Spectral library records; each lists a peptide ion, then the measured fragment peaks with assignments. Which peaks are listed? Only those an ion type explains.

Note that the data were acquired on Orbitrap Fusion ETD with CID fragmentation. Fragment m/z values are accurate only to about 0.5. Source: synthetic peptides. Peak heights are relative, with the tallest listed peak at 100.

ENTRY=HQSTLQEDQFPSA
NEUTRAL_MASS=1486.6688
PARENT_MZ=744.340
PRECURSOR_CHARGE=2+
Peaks
#1 {274.1, 28} y3
#2 {421.1, 11} y4
#3 {567.3, 6} b5
#4 {664.3, 6} y6
#5 {690.8, 10} b12-18^2
#6 {695.3, 11} b6
#7 {699.9, 15} b12^2
#8 {735.1, 43} prec-18^2
#9 {793.3, 7} y7
#10 {824.3, 8} b7
#11 {939.4, 5} b8
#12 {1067.4, 20} b9
#13 {1068.4, 3} b9 13C
#14 {1186.5, 3} a10
#15 {1214.5, 100} b10
#16 {1215.5, 21} b10 13C
Match probability: 99%

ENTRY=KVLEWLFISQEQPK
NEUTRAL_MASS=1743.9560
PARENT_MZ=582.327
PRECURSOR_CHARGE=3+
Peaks
#1 {244.1, 25} y2
#2 {358.8, 26} y6^2
#3 {372.2, 16} y3
#4 {415.3, 32} y7^2
#5 {458.8, 22} b7^2
#6 {470.3, 9} b4
#7 {489.1, 76} y8^2
#8 {501.2, 53} y4
#9 {502.2, 8} y4 13C
#10 {515.5, 60} b8^2
#11 {558.8, 38} b9^2
#12 {614.0, 10} b10-18^2
#13 {622.8, 18} b10^2
#14 {629.3, 37} y5
#15 {656.4, 19} b5
#16 {687.3, 27} b11^2
#17 {699.3, 9} y6-17
#18 {716.3, 88} y6
#19 {717.3, 22} y6 13C
#20 {742.6, 63} b12-18^2
#21 {751.5, 100} b12^2
#22 {769.4, 34} b6
#23 {770.4, 10} b6 13C
#24 {829.4, 26} y7
#25 {916.5, 49} b7
#26 {917.5, 15} b7 13C
#27 {976.6, 8} y8
#28 {1029.5, 21} b8
#29 {1030.6, 10} b8 13C
Match probability: 99%

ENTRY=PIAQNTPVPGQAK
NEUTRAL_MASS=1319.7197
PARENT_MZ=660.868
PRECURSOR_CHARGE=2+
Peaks
#1 {410.2, 7} b4
#2 {500.2, 100} y5
#3 {501.2, 18} y5 13C
#4 {507.3, 7} b5-17
#5 {524.1, 8} b5
#6 {607.2, 25} b6-18
#7 {625.3, 18} b6
#8 {651.6, 88} prec-18^2
#9 {696.4, 48} y7
#10 {697.4, 7} y7 13C
#11 {797.4, 17} y8
#12 {803.4, 22} b8-18
#13 {821.4, 37} b8
#14 {822.4, 7} b8 13C
#15 {911.4, 17} y9
#16 {1039.4, 8} y10
#17 {1110.6, 25} y11
#18 {1111.5, 6} y11 13C
#19 {1174.6, 7} b12
Match probability: 99%

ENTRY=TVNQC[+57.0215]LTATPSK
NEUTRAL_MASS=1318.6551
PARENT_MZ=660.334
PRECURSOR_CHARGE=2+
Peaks
#1 {297.2, 5} b3-18
#2 {315.1, 3} b3
#3 {331.2, 33} y3
#4 {425.2, 3} b4-18
#5 {432.2, 29} y4
#6 {433.2, 3} y4 13C
#7 {503.3, 12} y5
#8 {585.2, 6} b5-18
#9 {603.2, 9} b5
#10 {604.2, 16} y6
#11 {651.4, 100} prec-18^2
#12 {698.3, 6} b6-18
#13 {716.3, 4} b6
#14 {717.4, 7} y7
#15 {799.4, 4} b7-18
#16 {817.4, 5} b7
#17 {870.4, 12} b8-18
#18 {877.4, 16} y8
#19 {878.5, 5} y8 13C
#20 {888.4, 16} b8
#21 {889.4, 4} b8 13C
#22 {971.4, 23} b9-18
#23 {972.3, 9} b9-18 13C
#24 {989.4, 25} b9
#25 {990.5, 7} b9 13C
#26 {1005.4, 25} y9
#27 {1006.5, 7} y9 13C
#28 {1173.4, 3} b11
Match probability: 99%